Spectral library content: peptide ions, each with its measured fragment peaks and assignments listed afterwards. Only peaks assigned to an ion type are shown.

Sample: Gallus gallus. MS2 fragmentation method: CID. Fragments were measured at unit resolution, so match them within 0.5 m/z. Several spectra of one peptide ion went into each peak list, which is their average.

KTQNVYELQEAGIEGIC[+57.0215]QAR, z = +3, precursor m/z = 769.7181
(246.20 | 33) <y2>
(374.30 | 82) <y3>
(534.30 | 399) <y4>
(535.40 | 59) <y4+i>
(571.40 | 62) <b5>
(617.30 | 36) <b10^2>
(647.40 | 122) <y5>
(648.50 | 30) <y5+i>
(652.80 | 90) <b11^2>
(681.50 | 86) <b12^2>
(704.40 | 574) <y6>
(705.50 | 118) <y6+i>
(729.10 | 102) <b13-H2O^2>
(734.40 | 43) <b6>
(738.00 | 452) <b13^2>
(793.70 | 114) <b14-H2O^2>
(802.60 | 489) <b14^2>
(830.90 | 149) <b15^2>
(833.50 | 394) <y7>
(834.50 | 89) <y7+i>
(878.70 | 98) <b16-H2O^2>
(887.60 | 547) <b16^2>
(946.60 | 41) <y8>
(967.60 | 236) <b17^2>
(976.50 | 46) <b8>
(1003.50 | 136) <y9>
(1004.50 | 43) <y9+i>
(1022.50 | 38) <b18-H2O^2>
(1031.60 | 301) <b18^2>
(1058.30 | 84) <b19-H2O^2>
(1067.20 | 999) <b19^2>
(1074.70 | 36) <y10>
(1104.60 | 34) <b9>
(1304.70 | 31) <b11>
Confidence: very strong

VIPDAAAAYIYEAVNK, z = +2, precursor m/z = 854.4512
(431.30 | 34) <y4>
(560.40 | 39) <y5>
(567.30 | 26) <b6>
(638.30 | 40) <b7>
(709.30 | 82) <b8>
(710.40 | 15) <b8+i>
(723.40 | 77) <y6>
(724.40 | 14) <y6+i>
(748.60 | 999) <y14^2>
(836.50 | 68) <y7>
(837.50 | 25) <y7+i>
(985.40 | 72) <b10>
(986.40 | 20) <b10+i>
(999.40 | 130) <y8>
(1000.50 | 32) <y8+i>
(1070.40 | 83) <y9>
(1071.50 | 22) <y9+i>
(1141.50 | 62) <y10>
(1142.50 | 18) <y10+i>
(1148.40 | 49) <b11>
(1149.40 | 15) <b11+i>
(1212.50 | 25) <y11>
(1277.40 | 53) <b12>
(1278.50 | 18) <b12+i>
(1348.40 | 43) <b13>
(1349.50 | 19) <b13+i>
(1447.50 | 72) <b14>
(1448.50 | 30) <b14+i>
(1495.60 | 82) <y14>
(1496.70 | 33) <y14+i>
Confidence: very strong

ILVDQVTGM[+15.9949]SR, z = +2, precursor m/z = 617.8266
(175.20 | 83) <y1>
(199.20 | 86) <a2>
(227.10 | 187) <b2>
(326.30 | 50) <b3>
(409.30 | 140) <y3>
(504.80 | 479) <y9^2>
(569.40 | 156) <b5>
(666.50 | 129) <y6>
(892.50 | 97) <y8-NH3>
(909.50 | 633) <y8>
(1008.50 | 999) <y9>
Confidence: strong

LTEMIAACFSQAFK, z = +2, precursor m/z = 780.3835
(294.30 | 103) <y2>
(365.30 | 123) <y3>
(457.30 | 61) <b4-H2O>
(475.20 | 148) <b4>
(493.40 | 336) <y4>
(494.40 | 53) <y4+i>
(560.40 | 62) <a5>
(570.30 | 154) <b5-H2O>
(580.40 | 325) <y5>
(581.40 | 62) <y5+i>
(588.30 | 246) <b5>
(589.40 | 46) <b5+i>
(641.30 | 203) <b6-H2O>
(659.30 | 295) <b6>
(660.20 | 123) <b6+i>
(673.40 | 47) <y12^2>
(702.40 | 54) <a7>
(712.30 | 201) <b7-H2O>
(713.40 | 56) <b7-H2O+i>
(727.40 | 379) <y6>
(728.50 | 97) <y6+i>
(730.30 | 356) <b7>
(731.30 | 76) <b7+i>
(815.30 | 84) <b8-H2O>
(830.40 | 725) <y7>
(831.40 | 166) <y7+i>
(833.30 | 170) <b8>
(834.40 | 45) <b8+i>
(901.40 | 748) <y8>
(902.40 | 192) <y8+i>
(954.40 | 55) <y9-H2O>
(962.30 | 79) <b9-H2O>
(972.40 | 999) <y9>
(973.40 | 270) <y9+i>
(980.30 | 250) <b9>
(981.30 | 75) <b9+i>
(1049.30 | 110) <b10-H2O>
(1067.30 | 322) <b10>
(1068.30 | 103) <b10+i>
(1085.50 | 225) <y10>
(1086.60 | 76) <y10+i>
(1177.30 | 55) <b11-H2O>
(1195.40 | 164) <b11>
(1196.40 | 58) <b11+i>
(1216.50 | 72) <y11>
(1248.40 | 44) <b12-H2O>
(1266.40 | 249) <b12>
(1267.40 | 99) <b12+i>
(1345.50 | 53) <y12>
(1395.70 | 85) <b13-H2O>
(1413.40 | 607) <b13>
(1414.40 | 254) <b13+i>
Confidence: very strong

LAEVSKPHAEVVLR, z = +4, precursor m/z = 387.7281
(288.20 | 51) <y2>
(449.60 | 229) <y12-H2O^3 or y12-NH3^3>
(455.50 | 135) <y12^3>
(461.00 | 35) <y8^2>
(479.30 | 999) <y13^3>
(486.40 | 46) <y4>
(487.40 | 13) <y4+i>
(532.00 | 33) <b10^2>
(568.60 | 44) <y10^2>
(581.50 | 49) <b11^2>
(618.10 | 74) <y11^2>
Confidence: very strong

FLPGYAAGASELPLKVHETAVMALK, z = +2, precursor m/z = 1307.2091
(733.40 | 22) <y7>
(848.30 | 33) <b9>
(917.30 | 64) <b10-H2O>
(999.40 | 66) <y9>
(1000.50 | 25) <y9+i>
(1046.30 | 29) <b11-H2O>
(1064.40 | 38) <b11>
(1098.50 | 49) <y10>
(1099.50 | 30) <y10+i>
(1159.40 | 58) <b12-H2O>
(1160.40 | 28) <b12-H2O+i>
(1177.00 | 231) <y23^2>
(1177.40 | 999) <b12>
(1226.50 | 36) <y11>
(1234.30 | 249) <b24^2>
(1436.60 | 252) <y13>
(1437.60 | 178) <y13+i>
(1549.70 | 91) <y14>
(1550.70 | 73) <y14+i>
(1614.70 | 32) <b16>
(1615.70 | 28) <b16+i>
(1678.80 | 31) <y15>
(1679.80 | 27) <y15+i>
(1747.80 | 23) <y16-H2O>
(1765.80 | 81) <y16>
(1766.80 | 70) <y16+i>
(1880.90 | 30) <b18>
(1881.80 | 24) <b18+i>
(1893.90 | 54) <y18>
(1894.90 | 44) <y18+i>
Confidence: very strong